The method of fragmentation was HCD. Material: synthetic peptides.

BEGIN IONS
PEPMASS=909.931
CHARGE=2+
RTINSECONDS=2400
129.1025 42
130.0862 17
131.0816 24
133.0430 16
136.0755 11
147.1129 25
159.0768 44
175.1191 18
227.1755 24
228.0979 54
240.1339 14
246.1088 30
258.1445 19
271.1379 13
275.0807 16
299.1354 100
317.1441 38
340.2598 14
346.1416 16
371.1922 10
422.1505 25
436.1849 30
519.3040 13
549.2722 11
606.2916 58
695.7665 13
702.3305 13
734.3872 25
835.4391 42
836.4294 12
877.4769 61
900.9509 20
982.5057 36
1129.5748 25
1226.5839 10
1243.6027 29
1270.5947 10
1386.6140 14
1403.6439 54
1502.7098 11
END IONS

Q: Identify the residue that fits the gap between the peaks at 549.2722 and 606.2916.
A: Measured gap 57.0194 versus residue mass 57.0215: a match to glycine (G).

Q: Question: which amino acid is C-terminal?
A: K (lysine).

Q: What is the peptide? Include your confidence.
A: SASAVC[Carbamidomethyl]NFFTKGLC[Carbamidomethyl]EK
Certainty: 99%

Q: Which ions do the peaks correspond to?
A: 129.10 = y1-H2O, 130.09 = y1-NH3, 131.08 = a2, 133.04 = imm. C(cam), 147.11 = y1, 159.08 = b2, 228.10 = b3-H2O, 246.11 = b3, 258.14 = y2-H2O, 275.08 = int C[Carbamidomethyl]N, 299.14 = b4-H2O, 317.14 = b4, 422.15 = int C[Carbamidomethyl]NF, 436.18 = y3, 549.27 = y4, 606.29 = y5, 702.33 = y11++, 734.39 = y6, 835.44 = y7, 982.51 = y8, 1129.57 = y9, 1226.58 = y10-NH3, 1243.60 = y10, 1270.59 = b12, 1386.61 = y11-NH3, 1403.64 = y11, 1502.71 = y12

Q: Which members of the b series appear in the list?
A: b2, b3, b4 and b12.

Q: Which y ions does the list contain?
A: y1, y3, y4, y5, y6, y7, y8, y9, y10, y11 and y12.